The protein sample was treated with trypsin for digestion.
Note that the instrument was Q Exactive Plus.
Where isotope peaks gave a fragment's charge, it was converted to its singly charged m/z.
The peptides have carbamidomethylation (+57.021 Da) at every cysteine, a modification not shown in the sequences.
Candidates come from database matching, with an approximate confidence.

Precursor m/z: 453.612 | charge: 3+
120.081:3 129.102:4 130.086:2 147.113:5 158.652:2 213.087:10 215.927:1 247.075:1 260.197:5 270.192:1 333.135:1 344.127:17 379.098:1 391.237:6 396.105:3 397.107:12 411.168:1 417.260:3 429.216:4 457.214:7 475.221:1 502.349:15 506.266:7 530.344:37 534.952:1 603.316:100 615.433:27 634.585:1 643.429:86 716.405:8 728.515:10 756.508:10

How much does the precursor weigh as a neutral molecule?
1357.814 Da, the result of (m/z minus 1.00728) times 3.

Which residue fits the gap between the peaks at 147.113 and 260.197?
The separation is 113.084, consistent with leucine or isoleucine (L/I) at residue mass 113.084.

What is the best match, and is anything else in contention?
IRFLILPDMLK (confidence 0.99)

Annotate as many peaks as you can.
147.113: y1 +K
260.197: y2 +L
391.237: y3 +M
506.266: y4 +D
603.316: y5 +P
716.405: y6 +L
270.192: b2 +IR
417.260: b3 +F
530.344: b4 +L
643.429: b5 +I
756.508: b6 +L
129.102: y1-H2O
130.086: y1-NH3
502.349: a4
615.433: a5
728.515: a6
213.087: PD internal
247.075: DM internal
344.127: PDM internal
457.214: LPDM internal
120.081: immonium F

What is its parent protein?
Small nuclear ribonucleoprotein Sm D3 (SNRPD3, P62318), residues 68 to 78.